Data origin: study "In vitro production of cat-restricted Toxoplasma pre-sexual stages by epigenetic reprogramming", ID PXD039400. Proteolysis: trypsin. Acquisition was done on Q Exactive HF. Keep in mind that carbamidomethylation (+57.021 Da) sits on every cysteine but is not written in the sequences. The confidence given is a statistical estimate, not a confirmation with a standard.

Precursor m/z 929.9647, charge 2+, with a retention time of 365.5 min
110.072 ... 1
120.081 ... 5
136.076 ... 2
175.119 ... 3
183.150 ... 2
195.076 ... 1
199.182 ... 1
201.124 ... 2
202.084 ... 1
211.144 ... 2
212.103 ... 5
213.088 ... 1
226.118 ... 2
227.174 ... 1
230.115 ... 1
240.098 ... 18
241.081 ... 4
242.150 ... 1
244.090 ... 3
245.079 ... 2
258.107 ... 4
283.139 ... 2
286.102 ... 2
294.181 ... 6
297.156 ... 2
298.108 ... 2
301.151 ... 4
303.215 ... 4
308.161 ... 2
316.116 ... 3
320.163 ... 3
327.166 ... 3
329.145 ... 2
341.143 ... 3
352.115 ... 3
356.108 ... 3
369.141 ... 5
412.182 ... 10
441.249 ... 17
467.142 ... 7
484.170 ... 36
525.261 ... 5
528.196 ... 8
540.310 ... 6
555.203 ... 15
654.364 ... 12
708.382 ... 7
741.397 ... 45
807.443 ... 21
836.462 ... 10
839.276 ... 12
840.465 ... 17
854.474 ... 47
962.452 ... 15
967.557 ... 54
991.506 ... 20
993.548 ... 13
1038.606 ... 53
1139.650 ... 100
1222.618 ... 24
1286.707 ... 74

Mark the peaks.
120.081 [immonium F]; 199.182 [int(LL-CO)]; 201.124 [int(LS)]; 227.174 [int(LL)]; 230.115 [a2]; 240.098 [b2-H2O]; 241.081 [b2-NH3]; 245.079 [int(ED)]; 258.107 [b2]; 283.139 [int(SNV-H2O)]; 294.181 [y2]; 301.151 [int(SNV)]; 316.116 [int(EDA)]; 369.141 [b3-H2O]; 441.249 [y3]; 484.170 [b4-H2O]; 540.310 [y4]; 555.203 [b5-H2O]; 654.364 [y5]; 741.397 [y6]; 836.462 [y7-H2O]; 854.474 [y7]; 967.557 [y8]; 1038.606 [y9]; 1139.650 [y10]; 1286.707 [y11]

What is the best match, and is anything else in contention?
1. EQEDAFTALLSNVFFK (0.99)

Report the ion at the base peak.
m/z 1139.650 is due to y10, that is, the last 10 residues (TALLSNVFFK), charge 1+.